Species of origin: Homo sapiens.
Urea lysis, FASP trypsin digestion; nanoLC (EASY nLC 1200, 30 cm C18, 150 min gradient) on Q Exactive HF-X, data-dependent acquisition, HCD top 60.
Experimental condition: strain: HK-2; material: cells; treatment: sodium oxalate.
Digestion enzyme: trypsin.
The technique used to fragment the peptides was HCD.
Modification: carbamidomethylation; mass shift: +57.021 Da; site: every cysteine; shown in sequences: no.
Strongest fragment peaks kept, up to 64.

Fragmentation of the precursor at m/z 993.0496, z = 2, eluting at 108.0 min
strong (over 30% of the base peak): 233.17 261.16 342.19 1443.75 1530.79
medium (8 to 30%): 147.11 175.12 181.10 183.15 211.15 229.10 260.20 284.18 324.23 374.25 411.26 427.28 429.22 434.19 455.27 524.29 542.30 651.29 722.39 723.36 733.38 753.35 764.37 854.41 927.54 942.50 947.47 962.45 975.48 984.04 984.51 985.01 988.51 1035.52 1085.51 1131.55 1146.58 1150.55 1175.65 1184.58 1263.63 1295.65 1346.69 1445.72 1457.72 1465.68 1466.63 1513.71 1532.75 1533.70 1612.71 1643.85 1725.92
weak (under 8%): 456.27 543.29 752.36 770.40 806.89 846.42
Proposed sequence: MPILSPGNTQTLTELELK - 0.90
Molecular formula: C87H149N21O29S
Precursor error: +14.9 ppm
Matched intensity: 39%
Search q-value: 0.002
Source protein: Nuclear pore complex protein Nup85 (NUP85, Q9BW27)
Taxon: Homo sapiens
Residues the ladder does not order: M1-P2, G7-N8, T9-E16
Peaks accounted for:
| m/z | ion |
|---|---|
| 1443.75 | y13 |
| 342.19 | b3 |
| 1530.79 | y14 |
| 722.39 | y13++ |
| 324.23 | int PIL |
| 542.30 | b5 |
| 455.27 | b4 |
| 985.01 | parent-NH3++ iso1 |
| 524.29 | b5-H2O |
| 260.20 | y2 |
| 229.10 | b2 |
| 1175.65 | y10 |
| 984.51 | parent-NH3++ |
| 147.11 | y1 |
| 1346.69 | y12 |
| 411.26 | int PILS |
| 984.04 | parent-H2O++ |